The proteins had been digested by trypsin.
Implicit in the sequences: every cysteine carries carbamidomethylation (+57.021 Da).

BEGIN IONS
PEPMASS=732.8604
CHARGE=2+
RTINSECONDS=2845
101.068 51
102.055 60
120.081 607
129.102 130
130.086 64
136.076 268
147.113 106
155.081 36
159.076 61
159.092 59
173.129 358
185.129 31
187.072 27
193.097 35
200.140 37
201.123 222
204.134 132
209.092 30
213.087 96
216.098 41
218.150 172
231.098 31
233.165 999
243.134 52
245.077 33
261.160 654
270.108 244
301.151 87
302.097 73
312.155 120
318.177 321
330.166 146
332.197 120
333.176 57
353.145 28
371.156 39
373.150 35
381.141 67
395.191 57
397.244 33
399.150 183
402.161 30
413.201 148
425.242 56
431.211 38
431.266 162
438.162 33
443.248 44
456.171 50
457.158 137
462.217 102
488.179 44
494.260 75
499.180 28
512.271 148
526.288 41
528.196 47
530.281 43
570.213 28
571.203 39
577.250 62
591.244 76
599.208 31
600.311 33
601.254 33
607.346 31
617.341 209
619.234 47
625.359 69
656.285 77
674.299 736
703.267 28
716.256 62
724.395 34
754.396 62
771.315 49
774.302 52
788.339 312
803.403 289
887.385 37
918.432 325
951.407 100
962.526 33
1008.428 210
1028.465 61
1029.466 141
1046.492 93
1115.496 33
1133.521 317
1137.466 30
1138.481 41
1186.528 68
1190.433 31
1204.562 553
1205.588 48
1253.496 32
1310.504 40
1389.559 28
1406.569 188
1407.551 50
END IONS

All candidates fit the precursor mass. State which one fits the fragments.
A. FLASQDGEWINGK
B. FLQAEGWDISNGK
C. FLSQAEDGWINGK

Result: A, FLASQDGEWINGK.

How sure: 0.99
Ion assignments:
y1: 147.113
y2: 204.134
y3: 318.177
y4: 431.266
y5: 617.341
y7: 803.403
y8: 918.432
y9: 1046.492
y10: 1133.521
y11: 1204.562
b2: 261.160
b3: 332.197
y1-H2O: 129.102
y1-NH3: 130.086
y3-NH3: 301.151
y5-NH3: 600.311
y9-NH3: 1029.466
a2: 233.165
AS internal: 159.076
LA internal: 185.129
GE internal: 187.072
SQ internal: 216.098
DGE internal: 302.097
GEW internal: 373.150
ASQD internal: 402.161
DGEW internal: 488.179
imm E: 102.055
imm F: 120.081
imm W: 159.092